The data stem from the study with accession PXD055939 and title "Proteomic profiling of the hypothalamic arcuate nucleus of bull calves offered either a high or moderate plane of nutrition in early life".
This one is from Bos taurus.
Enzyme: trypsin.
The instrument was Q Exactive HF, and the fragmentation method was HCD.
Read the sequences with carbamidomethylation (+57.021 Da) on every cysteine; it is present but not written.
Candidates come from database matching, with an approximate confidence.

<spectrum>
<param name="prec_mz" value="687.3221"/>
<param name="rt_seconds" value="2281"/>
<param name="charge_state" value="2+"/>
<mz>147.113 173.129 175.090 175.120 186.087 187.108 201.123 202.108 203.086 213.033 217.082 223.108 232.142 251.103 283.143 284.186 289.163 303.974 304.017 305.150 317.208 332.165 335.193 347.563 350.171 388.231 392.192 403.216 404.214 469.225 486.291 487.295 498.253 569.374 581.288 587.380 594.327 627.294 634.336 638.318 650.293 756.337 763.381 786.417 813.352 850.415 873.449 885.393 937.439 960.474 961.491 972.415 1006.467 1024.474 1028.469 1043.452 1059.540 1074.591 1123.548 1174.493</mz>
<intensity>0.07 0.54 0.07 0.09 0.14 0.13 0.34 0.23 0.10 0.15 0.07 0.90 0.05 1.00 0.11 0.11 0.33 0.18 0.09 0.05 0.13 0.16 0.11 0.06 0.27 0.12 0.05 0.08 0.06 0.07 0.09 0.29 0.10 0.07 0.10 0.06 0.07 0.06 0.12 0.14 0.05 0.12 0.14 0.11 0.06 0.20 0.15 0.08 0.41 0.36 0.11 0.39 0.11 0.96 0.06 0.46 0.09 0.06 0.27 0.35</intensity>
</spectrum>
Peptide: SYVSSSEM[Oxidation]VVGGR
Chance of being right: 99%
Lower-ranked matches: none found
Elemental formula: C56H92N16O22S
Intensity explained: 56%
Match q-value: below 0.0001
Precursor neutral mass: 1372.630 Da
Peaks accounted for: y1 at 175.120, y2 at 232.142, y3 at 289.163, y4 at 388.231, y5 at 487.295, y6 at 634.336, y7 at 763.381, y8 at 850.415, y9 at 937.439, y9(2+) at 469.225, y10 at 1024.474, y11 at 1123.548, b2 at 251.103, b3 at 350.171, y8-64 at 786.417, y9-64 at 873.449, y10-64 at 960.474, y10-18 at 1006.467, y11-64 at 1059.540, b3-18 at 332.165, a2 at 223.108, internal VS at 187.108, internal SE at 217.082
Likely co-fragmented peptide: SLMASEEEYSTK, 2+, precursor 687.81. Ions: y1 at 147.113, b2 at 201.123, y3 at 335.193, y8 at 972.415, y9 at 1043.452, y10 at 1174.493